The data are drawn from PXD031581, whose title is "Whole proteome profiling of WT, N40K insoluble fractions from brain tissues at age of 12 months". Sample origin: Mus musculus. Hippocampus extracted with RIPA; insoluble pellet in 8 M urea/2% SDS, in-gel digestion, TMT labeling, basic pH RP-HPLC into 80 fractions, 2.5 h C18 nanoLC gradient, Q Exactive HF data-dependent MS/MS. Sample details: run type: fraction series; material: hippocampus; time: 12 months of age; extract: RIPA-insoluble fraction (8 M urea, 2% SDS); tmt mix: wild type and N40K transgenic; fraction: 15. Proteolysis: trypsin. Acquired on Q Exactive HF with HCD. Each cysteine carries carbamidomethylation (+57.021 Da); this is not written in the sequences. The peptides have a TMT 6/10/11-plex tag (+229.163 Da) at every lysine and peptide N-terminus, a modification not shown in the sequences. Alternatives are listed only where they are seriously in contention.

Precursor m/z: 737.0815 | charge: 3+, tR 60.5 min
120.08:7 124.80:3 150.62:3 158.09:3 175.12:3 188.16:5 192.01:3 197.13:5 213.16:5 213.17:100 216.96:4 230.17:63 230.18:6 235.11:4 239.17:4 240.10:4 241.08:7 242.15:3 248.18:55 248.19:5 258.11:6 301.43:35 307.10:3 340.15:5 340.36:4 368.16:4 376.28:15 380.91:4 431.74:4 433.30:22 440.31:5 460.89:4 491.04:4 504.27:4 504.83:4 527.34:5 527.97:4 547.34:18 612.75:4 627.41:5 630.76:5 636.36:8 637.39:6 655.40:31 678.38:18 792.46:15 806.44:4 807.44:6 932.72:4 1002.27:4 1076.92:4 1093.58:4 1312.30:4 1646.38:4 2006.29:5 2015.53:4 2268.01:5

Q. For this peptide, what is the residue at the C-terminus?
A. Lysine, K.

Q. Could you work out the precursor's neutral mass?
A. 2208.223 Da, the result of (m/z minus 1.00728) times 3.

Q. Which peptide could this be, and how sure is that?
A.
1. PLSQHQEQILQMNGK (99%)

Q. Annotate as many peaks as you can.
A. 376.28 y1, 433.30 y2, 547.34 y3, 678.38 y4, 806.44 y5, 440.31 b2, 527.34 b3, 655.40 b4, 792.46 b5, 637.39 b4-H2O, 627.41 a4, 230.17 tag ion

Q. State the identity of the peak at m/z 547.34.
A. The peak at m/z 547.34 is the ion y3, which here means the last 3 residues (NGK), charge 1+.

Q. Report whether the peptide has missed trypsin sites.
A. No site was missed.

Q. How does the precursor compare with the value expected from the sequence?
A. The expected m/z is 737.0770, making the error +6.2 ppm.